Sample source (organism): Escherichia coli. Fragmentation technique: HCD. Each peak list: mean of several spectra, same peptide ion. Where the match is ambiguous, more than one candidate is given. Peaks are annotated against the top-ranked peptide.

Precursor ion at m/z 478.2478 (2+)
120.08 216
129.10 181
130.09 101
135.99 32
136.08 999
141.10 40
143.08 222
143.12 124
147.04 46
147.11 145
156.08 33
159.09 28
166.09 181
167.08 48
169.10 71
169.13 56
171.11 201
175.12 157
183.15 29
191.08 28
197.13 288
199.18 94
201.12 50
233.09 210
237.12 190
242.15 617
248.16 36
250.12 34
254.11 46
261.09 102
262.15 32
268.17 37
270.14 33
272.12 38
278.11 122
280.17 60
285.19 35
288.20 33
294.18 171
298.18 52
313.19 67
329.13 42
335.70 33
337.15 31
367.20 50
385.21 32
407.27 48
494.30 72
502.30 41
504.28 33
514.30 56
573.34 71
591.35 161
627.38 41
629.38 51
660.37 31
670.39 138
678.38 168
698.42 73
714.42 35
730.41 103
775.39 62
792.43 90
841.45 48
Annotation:
- 147.11: y1 +K
- 294.18: y2 +F
- 407.27: y3 +L
- 494.30: y4 +S
- 591.35: y5 +P
- 678.38: y6 +S
- 792.43: y7 +N
- 278.11: b2 +YN
- 129.10: y1-18
- 130.09: y1-17
- 573.34: y5-18
- 660.37: y6-18
- 775.39: y7-17
- 261.09: b2-17
- 250.12: a2
- 337.15: a3
- 254.11: int(SPS-18)
- 272.12: int(SPS)
- 280.17: int(PSL-18)
- 298.18: int(PSL)
- 385.21: int(SPSL)
- 120.08: imm(F)
- 136.08: imm(Y)
What it could be:
  YNSPSLFK (firm, 99%)
Bonds covered: 7 of 7
Species: Escherichia coli
Residues the ladder does not order: none